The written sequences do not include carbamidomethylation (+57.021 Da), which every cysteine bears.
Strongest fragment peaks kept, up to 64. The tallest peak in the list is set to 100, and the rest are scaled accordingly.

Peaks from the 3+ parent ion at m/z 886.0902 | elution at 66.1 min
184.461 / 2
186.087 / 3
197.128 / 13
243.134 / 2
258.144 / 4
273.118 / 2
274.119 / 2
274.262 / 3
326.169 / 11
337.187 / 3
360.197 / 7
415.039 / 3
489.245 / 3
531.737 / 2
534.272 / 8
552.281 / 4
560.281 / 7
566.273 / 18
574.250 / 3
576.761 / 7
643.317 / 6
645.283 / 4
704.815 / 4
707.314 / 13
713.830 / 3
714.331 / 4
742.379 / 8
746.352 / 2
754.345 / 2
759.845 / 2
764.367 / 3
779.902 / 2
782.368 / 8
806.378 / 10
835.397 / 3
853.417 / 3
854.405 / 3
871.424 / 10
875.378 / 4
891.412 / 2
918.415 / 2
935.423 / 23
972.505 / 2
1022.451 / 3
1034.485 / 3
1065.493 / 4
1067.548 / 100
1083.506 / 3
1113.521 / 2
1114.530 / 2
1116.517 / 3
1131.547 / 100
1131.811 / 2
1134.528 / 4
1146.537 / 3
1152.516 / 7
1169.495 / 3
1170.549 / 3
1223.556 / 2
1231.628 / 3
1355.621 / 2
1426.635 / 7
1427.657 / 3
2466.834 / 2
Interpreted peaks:
mz,ion
1131.547,y10
1067.548,y10-CH4SO
935.423,y8
566.273,y10^2
197.128,internal-VP
707.314,y6
326.169,internal-PVE
806.378,y7
871.424,y8-CH4SO
534.272,b5-H2O
742.379,y7-CH4SO
782.368,b7
360.197,y3
1152.516,b11-H2O
1426.635,b14
560.281,y5
643.317,y6-CH4SO
1065.493,b10-H2O
552.281,b5
258.144,b3
186.087,internal-AN
853.417,b8
835.397,b8-H2O
1034.485,y9
1083.506,b10
489.245,y4
1170.549,b11
764.367,b7-H2O
1355.621,b13
1223.556,b12-H2O
918.415,y8-NH3
1114.530,y10-NH3
273.118,internal-SAN
1113.521,y10-H2O
Best candidate: VGTFFTEATESANAVPVEVM(ox)AENAR
Probability: 99%
Alternatives: none in contention
Chemical formula: C114H178N30O41S
Explained intensity: 82%
Bond coverage: 16 of 24
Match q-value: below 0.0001
Protein match: Delta-1-pyrroline-5-carboxylate synthase (P5CS, Q9VNW6)
Protein positions: 332-356
Measured neutral mass: 2655.249 Da
Stretches of unproven order: V1-T3, T6-E7, T9-E10, A12-N13, N23-R25

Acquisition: The sample derives from Drosophila melanogaster. The sample: material: flight muscle. Enzymatic digestion was performed using trypsin. The peptide ions were fragmented by HCD; the mass spectrometer was Q Exactive HF.